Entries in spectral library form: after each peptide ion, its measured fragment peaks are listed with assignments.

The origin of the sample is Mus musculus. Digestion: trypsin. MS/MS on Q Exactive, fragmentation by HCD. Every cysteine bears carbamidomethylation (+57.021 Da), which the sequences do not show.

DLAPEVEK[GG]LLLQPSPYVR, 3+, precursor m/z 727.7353
155.081 / 3
175.119 / 3 = y(1)
185.091 / 3 = internal PS
199.108 / 3 = internal PE-CO
199.180 / 4 = internal LL-CO
201.123 / 45 = a(2)
227.103 / 8 = internal PE
227.174 / 3 = internal LL
229.118 / 43 = b(2)
242.150 / 4 = internal LQ
267.654 / 3 = y(4)^2
272.170 / 2
300.154 / 10 = b(3)
326.170 / 3 = internal PEV
359.697 / 3 = y(6)^2
391.725 / 2
414.718 / 3 = y(7)-H2O^2
448.267 / 4
462.261 / 7
534.305 / 14 = y(4)
614.833 / 10
621.337 / 4 = y(5)
697.349 / 11 = internal PEVEK[GG]
718.387 / 100 = y(6)
731.251 / 4
810.435 / 11 = internal PEVEK[GG]L
829.419 / 9 = y(7)-NH3
846.447 / 23 = y(7)
923.515 / 17
941.522 / 3 = y(15)^2
942.509 / 3 = y(8)-NH3
959.526 / 19 = y(8)
1036.603 / 4
1037.591 / 3
1072.614 / 10 = y(9)
1164.652 / 8
1185.685 / 5 = y(10)
Match probability: 99%

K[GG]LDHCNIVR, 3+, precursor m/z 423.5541
101.071 / 6
102.055 / 8
110.071 / 44 = Imm-H
112.087 / 7 = Imm-R-NH3
115.050 / 57
115.087 / 7
120.081 / 21
127.086 / 4
129.102 / 58
130.086 / 14
133.043 / 8 = Imm-C(cam)
136.075 / 34
141.102 / 52
147.112 / 20
157.108 / 4 = y(1)-H2O
157.133 / 5
158.092 / 7 = y(1)-NH3
175.119 / 49 = y(1)
187.144 / 16
214.118 / 17
215.138 / 6
215.631 / 17
226.119 / 5
237.123 / 6
246.124 / 8
255.144 / 6
271.139 / 8
274.187 / 15 = y(2)
276.150 / 5
278.155 / 7
332.145 / 6
361.198 / 5
378.703 / 6
379.867 / 7
385.228 / 7
385.872 / 6
387.268 / 5 = y(3)
389.249 / 7
390.975 / 5
394.748 / 6
395.245 / 14
398.219 / 5
399.704 / 13 = y(6)^2
401.048 / 5
404.238 / 100
404.879 / 23
406.190 / 5
415.560 / 15
415.727 / 21
416.258 / 23
446.273 / 6
447.272 / 7
456.754 / 54
457.217 / 22 = y(7)^2
457.263 / 12
458.244 / 7
488.274 / 6
501.310 / 14 = y(4)
503.288 / 15
513.762 / 30 = y(8)^2
519.234 / 18
520.800 / 27
531.287 / 6
549.311 / 84
568.331 / 6
568.822 / 7
569.308 / 15
572.278 / 8
577.343 / 65
577.820 / 93
605.319 / 14
605.852 / 24
606.340 / 21
631.375 / 5
632.306 / 7
633.317 / 19
661.344 / 21 = y(5)
731.327 / 5
756.399 / 8
Match probability: 99%

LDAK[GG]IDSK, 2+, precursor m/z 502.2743
70.065 / 3
72.081 / 8
74.370 / 1
84.045 / 2
84.081 / 34 = Imm-K-NH3
86.097 / 100 = Imm-L/I
87.056 / 3
97.656 / 2
115.050 / 5
129.102 / 14 = y(1)-H2O
130.086 / 3 = y(1)-NH3
136.075 / 2
147.112 / 11 = y(1)
157.133 / 2
175.119 / 3
183.112 / 15
200.139 / 5
201.123 / 25 = a(2)
216.133 / 2 = y(2)-H2O
229.118 / 30 = b(2)
234.144 / 40 = y(2)
266.047 / 2
300.154 / 2 = b(3)
349.171 / 12 = y(3)
359.708 / 2
388.218 / 8 = y(6)^2
408.852 / 13
418.412 / 2
427.261 / 2
429.207 / 7 = internal DAK[GG]
462.256 / 20 = y(4)
471.254 / 3 = internal K[GG]ID
473.763 / 2
542.295 / 12 = b(4)
647.362 / 2
656.358 / 2
657.313 / 2
704.394 / 11 = y(5)
718.403 / 3
731.348 / 3
758.410 / 2 = y(6)-NH3
770.395 / 3 = b(6)
775.430 / 33 = y(6)
776.421 / 6
833.437 / 2
872.437 / 2 = y(7)-H2O
890.458 / 33 = y(7)
Match probability: 99%

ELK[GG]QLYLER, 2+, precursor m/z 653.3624
110.072 / 28
120.081 / 11
129.102 / 37
136.076 / 9 = Imm-Y
159.883 / 8
175.119 / 34 = y(1)
215.139 / 27 = a(2)
260.088 / 8
304.162 / 26 = y(2)
417.245 / 39 = y(3)
467.259 / 9 = b(3)-H2O
485.273 / 15 = b(3)
532.298 / 16 = y(7)^2
532.799 / 25
580.309 / 81 = y(4)
587.334 / 38
693.391 / 78 = y(5)
732.081 / 9
804.433 / 14 = y(6)-NH3
821.449 / 100 = y(6)
1063.582 / 30 = y(7)
Match probability: 99%

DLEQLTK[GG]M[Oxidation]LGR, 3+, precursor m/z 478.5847
101.071 / 4 = Imm-Q
102.055 / 6 = Imm-E
110.072 / 16
115.050 / 2
120.081 / 25
129.066 / 7
129.102 / 8
130.086 / 2
136.075 / 4
141.102 / 6
143.118 / 1
147.076 / 4
147.113 / 3
156.102 / 3
159.092 / 2
169.133 / 1
173.129 / 2
175.119 / 9 = y(1)
183.113 / 8
184.097 / 2
187.144 / 13 = internal LT-CO
191.118 / 3
197.129 / 2 = internal LT-H2O
199.180 / 7
201.123 / 100 = a(2)
214.155 / 3 = internal QL-CO
215.139 / 6 = internal LT
227.175 / 2
229.118 / 19 = b(2)
232.140 / 18 = y(2)
240.098 / 14 = internal EQ-H2O
241.080 / 2
242.150 / 2 = internal QL
243.133 / 1 = internal LE
258.108 / 11 = internal EQ
308.160 / 1
324.146 / 2
325.187 / 3
339.192 / 4
345.224 / 12 = y(3)
353.182 / 3 = internal LEQ-H2O
358.161 / 4 = b(3)
361.204 / 2
367.702 / 7 = y(5)^2
371.192 / 2 = internal LEQ
386.226 / 6 = y(6)-CH4SO^2
389.716 / 4
409.222 / 2 = y(6)-H2O^2
417.747 / 2
418.225 / 10 = y(6)^2
424.723 / 2
428.262 / 10 = y(4)-CH4SO
436.218 / 1
440.247 / 2
441.265 / 1
442.770 / 2 = y(7)-CH4SO^2
446.259 / 1
465.762 / 3 = y(7)-H2O^2
473.262 / 2
474.770 / 5 = y(7)^2
486.219 / 2 = b(4)
488.772 / 9
492.260 / 14 = y(4)
496.299 / 2
496.787 / 2
497.296 / 2
497.795 / 6
501.774 / 3
505.297 / 2
521.275 / 1
524.288 / 4
527.768 / 2
529.792 / 7 = y(8)-H2O^2
530.287 / 8 = y(8)-NH3^2
537.293 / 5
553.307 / 2
553.800 / 3
562.313 / 2
562.810 / 2
565.802 / 2
585.313 / 3
585.806 / 6
594.313 / 5 = y(9)-H2O^2
597.824 / 5
603.310 / 2
620.350 / 1
628.345 / 2
643.369 / 3
649.679 / 3
650.344 / 3
670.402 / 4 = y(5)-CH4SO
734.399 / 9 = y(5)
742.433 / 3
771.446 / 8 = y(6)-CH4SO
814.420 / 1
835.445 / 10 = y(6)
884.536 / 4 = y(7)-CH4SO
948.529 / 8 = y(7)
Match probability: 99%